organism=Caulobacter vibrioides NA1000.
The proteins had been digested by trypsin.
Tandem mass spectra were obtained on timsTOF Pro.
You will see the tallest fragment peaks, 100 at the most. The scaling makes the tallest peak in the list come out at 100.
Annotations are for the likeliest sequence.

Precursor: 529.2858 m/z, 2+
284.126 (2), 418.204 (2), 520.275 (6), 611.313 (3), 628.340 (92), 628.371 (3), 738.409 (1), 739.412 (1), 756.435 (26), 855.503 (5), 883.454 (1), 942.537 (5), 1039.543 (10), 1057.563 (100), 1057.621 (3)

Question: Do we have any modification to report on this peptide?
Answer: No modifications to list.

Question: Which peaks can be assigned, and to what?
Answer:
* 418.204 = y3
* 628.340 = y5
* 756.435 = y6
* 855.503 = y7
* 942.537 = y8
* 883.454 = b8
* 611.313 = y5-NH3
* 739.412 = y6-NH3
* 284.126 = b3-H2O
* 520.275 = parent-H2O²⁺
* 1057.563 = parent

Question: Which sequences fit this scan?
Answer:
  DSVKPLNER: 99%

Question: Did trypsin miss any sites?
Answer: Missed cleavages: none.

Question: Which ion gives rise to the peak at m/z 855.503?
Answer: At m/z 855.503 the ion is y7, which denotes the last 7 residues (VKPLNER), charge 1+.